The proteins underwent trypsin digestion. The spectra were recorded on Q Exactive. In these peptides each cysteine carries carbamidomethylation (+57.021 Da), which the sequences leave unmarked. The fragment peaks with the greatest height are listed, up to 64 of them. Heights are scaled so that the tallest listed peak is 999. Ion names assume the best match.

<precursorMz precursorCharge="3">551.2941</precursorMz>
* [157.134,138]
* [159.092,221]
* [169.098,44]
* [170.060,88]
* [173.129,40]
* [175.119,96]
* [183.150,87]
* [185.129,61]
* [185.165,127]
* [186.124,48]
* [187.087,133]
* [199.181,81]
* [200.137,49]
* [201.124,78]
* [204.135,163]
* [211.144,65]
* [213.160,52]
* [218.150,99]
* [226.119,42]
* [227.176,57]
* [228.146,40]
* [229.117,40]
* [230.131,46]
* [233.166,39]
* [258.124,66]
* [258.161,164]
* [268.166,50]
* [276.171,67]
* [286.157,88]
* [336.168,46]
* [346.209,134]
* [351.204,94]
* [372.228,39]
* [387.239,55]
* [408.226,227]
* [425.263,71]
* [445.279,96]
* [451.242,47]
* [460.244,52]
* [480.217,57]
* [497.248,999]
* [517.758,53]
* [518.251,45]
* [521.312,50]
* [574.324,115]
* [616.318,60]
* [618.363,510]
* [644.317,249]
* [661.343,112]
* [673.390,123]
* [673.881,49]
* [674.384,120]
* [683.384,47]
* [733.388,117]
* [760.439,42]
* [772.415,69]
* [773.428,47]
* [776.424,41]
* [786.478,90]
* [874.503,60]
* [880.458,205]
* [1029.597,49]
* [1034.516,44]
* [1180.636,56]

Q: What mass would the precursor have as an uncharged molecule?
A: M = (m/z − 1.00728) × 3 = 1650.860 Da.

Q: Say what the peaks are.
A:
mz,ion
169.098,AP internal
183.150,PL-CO internal
186.124,y2-H2O
204.135,y2
211.144,PL internal
226.119,APG internal
228.146,b2
268.166,PLG internal
276.171,FK internal
351.204,y3
408.226,y4
451.242,b8-H2O²⁺
460.244,b8²⁺
480.217,b5-NH3
497.248,b5
517.758,b9²⁺
521.312,y5
616.318,a6
618.363,y6
644.317,b6
733.388,y7
772.415,b7
880.458,y8
1034.516,b9

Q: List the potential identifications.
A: RAPGDFKFDPLGFGK - 99%

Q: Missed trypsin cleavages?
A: Missed cleavages: 2; C-terminal to R1 and K7.

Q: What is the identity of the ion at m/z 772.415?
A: It is b7 at m/z 772.415: the first 7 residues (RAPGDFK), charge 1+.

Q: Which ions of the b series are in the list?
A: b2, b5, b6, b7, b8 and b9.